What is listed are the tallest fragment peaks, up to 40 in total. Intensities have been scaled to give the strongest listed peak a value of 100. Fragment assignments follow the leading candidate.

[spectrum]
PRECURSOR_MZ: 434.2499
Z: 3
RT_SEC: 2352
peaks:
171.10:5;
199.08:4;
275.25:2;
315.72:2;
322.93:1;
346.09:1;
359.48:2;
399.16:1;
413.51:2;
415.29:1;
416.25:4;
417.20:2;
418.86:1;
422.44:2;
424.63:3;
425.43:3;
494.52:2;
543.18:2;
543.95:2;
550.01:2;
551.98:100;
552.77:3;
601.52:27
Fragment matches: [(171.10, "a2"), (199.08, "b2"), (494.52, "y8++"), (551.98, "y9++"), (601.52, "y10++")]
Likeliest peptide: VVDEVELLEKK
Estimated confidence: 0.99
Theoretical neutral mass: 1299.7286 Da | Error: -0.5 ppm | Intensity explained: 79% | Order taken from the database: E4-K11

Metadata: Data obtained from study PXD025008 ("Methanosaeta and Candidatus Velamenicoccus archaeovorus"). The protease here was trypsin. Mass spectrometer: LTQ Orbitrap Velos. Fragmentation method: CID. Fragment m/z values are accurate only to about 0.5.